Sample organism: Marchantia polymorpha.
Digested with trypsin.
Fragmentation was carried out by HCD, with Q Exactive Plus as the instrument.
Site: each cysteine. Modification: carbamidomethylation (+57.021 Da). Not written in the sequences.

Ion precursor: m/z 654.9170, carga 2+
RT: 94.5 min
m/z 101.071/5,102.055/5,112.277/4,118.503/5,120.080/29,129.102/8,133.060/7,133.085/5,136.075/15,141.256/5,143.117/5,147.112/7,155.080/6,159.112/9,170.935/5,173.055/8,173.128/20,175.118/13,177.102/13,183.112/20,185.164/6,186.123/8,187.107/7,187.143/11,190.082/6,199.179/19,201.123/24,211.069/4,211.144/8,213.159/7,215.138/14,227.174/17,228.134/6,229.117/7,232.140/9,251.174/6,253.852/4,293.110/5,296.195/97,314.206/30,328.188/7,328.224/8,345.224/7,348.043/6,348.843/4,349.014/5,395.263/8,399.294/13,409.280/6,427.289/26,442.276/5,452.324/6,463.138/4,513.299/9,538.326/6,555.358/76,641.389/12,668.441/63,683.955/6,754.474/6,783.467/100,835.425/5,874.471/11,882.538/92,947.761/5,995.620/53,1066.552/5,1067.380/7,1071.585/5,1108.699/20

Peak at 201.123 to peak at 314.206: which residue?
Between the peaks lies a gap of 113.083, matching leucine or isoleucine (L/I), for which the residue mass is 113.084.

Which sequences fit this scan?
* VTLLVDIPIIGR (prob. 0.99)

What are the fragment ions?
175.118 y1, 232.140 y2, 345.224 y3, 555.358 y5, 668.441 y6, 783.467 y7, 882.538 y8, 995.620 y9, 1108.699 y10, 201.123 b2, 314.206 b3, 427.289 b4, 641.389 b6, 754.474 b7, 538.326 y5-NH3, 183.112 b2-H2O, 296.195 b3-H2O, 409.280 b4-H2O, 173.128 a2, 399.294 a4, 185.164 int. LV-CO, 187.143 int. TL-CO, 199.179 int. LL-CO, 211.144 int. IP, 213.159 int. LV, 215.138 int. TL, 227.174 int. LL, 229.117 int. DI, 328.224 int. TLL

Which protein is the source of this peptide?
Water stress and hypersensitive response domain-containing protein (AXG93_4689s1100, A0A176WL85), residues 146 to 157; the same sequence is also encoded elsewhere (other genes: 1).

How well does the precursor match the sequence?
Calculation gives m/z 654.9161, hence an error of +1.4 ppm.

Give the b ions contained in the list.
b2, b3, b4, b6 and b7.

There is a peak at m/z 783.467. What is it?
The m/z 783.467 peak is y7, meaning the last 7 residues (DIPIIGR), charge 1+.